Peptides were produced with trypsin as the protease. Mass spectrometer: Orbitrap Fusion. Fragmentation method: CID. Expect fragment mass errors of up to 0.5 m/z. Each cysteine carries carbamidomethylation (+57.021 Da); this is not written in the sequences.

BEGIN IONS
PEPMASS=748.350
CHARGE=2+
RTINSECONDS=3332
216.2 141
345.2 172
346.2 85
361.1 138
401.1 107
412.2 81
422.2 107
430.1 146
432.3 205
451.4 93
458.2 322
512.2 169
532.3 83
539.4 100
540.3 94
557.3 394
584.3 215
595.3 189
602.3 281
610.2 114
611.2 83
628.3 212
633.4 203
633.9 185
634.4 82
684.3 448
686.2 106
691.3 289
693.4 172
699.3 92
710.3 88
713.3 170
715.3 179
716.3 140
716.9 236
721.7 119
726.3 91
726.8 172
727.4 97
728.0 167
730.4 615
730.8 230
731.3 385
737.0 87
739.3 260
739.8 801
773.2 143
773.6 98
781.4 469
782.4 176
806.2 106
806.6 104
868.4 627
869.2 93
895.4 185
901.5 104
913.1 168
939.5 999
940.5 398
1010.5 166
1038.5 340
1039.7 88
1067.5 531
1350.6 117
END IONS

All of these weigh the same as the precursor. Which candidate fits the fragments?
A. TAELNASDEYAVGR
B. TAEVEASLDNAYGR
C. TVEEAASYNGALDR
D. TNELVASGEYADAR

Choose D, TNELVASGEYADAR. Matching b and y ions: 0 for A, 2 for B, 1 for C and 14 for D.

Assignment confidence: 99%
Fragment ions: y3 = 361.1; y4 = 432.3; y5 = 595.3; y7 = 781.4; y8 = 868.4; y9 = 939.5; y10 = 1038.5; b2 = 216.2; b3 = 345.2; b4 = 458.2; b5 = 557.3; b6 = 628.3; b7 = 715.3; b9 = 901.5; b5-H2O = 539.4; precursor-H2O 2+ = 739.8; y7 iso1 = 782.4; y8 iso1 = 869.2; y9 iso1 = 940.5; y10 iso1 = 1039.7